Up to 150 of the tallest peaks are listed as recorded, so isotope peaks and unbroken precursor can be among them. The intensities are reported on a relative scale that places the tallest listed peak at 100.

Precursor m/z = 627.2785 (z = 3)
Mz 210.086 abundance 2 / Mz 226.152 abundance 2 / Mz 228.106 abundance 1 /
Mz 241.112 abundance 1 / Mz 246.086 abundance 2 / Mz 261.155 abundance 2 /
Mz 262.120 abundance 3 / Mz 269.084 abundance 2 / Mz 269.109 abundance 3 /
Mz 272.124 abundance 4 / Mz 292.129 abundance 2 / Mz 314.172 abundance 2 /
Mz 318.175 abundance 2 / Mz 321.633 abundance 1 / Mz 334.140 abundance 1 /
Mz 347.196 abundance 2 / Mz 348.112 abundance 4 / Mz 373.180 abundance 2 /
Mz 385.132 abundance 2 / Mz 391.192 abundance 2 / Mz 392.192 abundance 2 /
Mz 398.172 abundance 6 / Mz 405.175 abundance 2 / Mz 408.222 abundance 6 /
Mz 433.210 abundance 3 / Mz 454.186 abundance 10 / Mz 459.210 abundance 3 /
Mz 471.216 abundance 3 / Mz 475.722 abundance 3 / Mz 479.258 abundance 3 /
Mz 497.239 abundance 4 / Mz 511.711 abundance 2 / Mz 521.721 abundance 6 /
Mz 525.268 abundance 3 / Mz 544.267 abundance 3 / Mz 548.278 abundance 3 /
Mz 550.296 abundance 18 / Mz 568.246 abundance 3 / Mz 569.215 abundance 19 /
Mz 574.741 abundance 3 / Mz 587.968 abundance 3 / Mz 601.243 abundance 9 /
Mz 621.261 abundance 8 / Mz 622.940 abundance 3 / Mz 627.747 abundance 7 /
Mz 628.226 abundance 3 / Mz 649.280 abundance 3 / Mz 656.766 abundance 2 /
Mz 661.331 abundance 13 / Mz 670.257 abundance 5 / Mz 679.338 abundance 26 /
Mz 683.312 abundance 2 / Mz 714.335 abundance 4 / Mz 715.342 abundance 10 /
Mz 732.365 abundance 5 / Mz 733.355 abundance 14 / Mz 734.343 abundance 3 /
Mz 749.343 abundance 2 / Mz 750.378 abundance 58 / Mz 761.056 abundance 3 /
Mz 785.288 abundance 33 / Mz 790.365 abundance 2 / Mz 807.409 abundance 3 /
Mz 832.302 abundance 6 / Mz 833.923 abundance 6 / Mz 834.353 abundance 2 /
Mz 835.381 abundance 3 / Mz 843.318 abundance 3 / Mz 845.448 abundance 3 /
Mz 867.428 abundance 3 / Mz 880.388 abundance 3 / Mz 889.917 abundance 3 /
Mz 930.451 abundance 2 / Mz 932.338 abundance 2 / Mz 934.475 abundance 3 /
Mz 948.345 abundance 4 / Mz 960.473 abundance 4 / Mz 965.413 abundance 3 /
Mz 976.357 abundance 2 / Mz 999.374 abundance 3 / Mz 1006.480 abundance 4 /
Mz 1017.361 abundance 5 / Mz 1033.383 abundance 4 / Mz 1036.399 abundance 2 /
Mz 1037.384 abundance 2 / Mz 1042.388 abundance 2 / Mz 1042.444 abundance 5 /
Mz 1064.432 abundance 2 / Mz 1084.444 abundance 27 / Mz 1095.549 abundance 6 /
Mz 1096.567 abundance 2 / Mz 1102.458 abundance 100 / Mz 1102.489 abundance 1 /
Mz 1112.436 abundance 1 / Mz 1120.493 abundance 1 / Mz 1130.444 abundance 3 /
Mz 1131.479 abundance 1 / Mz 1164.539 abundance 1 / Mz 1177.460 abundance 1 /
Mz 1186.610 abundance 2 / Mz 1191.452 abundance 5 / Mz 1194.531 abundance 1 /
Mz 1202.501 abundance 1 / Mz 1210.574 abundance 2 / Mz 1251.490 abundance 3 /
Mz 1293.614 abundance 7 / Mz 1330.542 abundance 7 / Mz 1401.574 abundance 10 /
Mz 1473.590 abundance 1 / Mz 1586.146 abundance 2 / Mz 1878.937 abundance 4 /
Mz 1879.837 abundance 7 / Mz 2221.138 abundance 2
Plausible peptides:
#1 HMNADTDYS[Dehydrated]IAEAAFNK, 0.90
Modifications: dehydration on S9
Calculated monoisotopic mass: 1878.8207 Da
Cleavages seen: 14 of 16
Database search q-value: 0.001
Protein: Maltose/maltodextrin-binding periplasmic protein (malE, P0AEX9)
Protein positions: 229-245
Protein's organism: Escherichia coli
Observed mass: 1878.814 Da
Assignments: 1102.458 = a10, 750.378 = y7, 785.288 = b7, 679.338 = y6, 569.215 = b5, 550.296 = y5, 733.355 = y7-17, 661.331 = y6-18, 1401.574 = b13, 454.186 = b4, 601.243 = b11^2+, 1330.542 = b12, 1293.614 = y12-18, 408.222 = y3, 1095.549 = y10, 670.257 = b6, 1017.361 = b9, 732.365 = y7-18, 272.124 = internal-AEA, 948.345 = b8, 479.258 = y4, 262.120 = internal-FN, 269.109 = b2, 1130.444 = b10, 999.374 = b9-18, 845.448 = y8-18, 548.278 = y10^2+, 656.766 = b12-18^2+, 749.343 = y14^2+, 391.192 = y3-17, 1210.574 = y11, 261.155 = y2, 314.172 = internal-IAE, 241.112 = a2, 1112.436 = b10-18

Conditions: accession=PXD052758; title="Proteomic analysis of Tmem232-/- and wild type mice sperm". Sample organism: Mus musculus. Sample conditions: material: sperm from caudal epididymis; time: 8 weeks old; multiplexed genotypes: Tmem232 knockout and wild type. Digest: trypsin. Source instrument: timsTOF Pro. Fragments with a clear isotope pattern were recalculated as singly charged ions.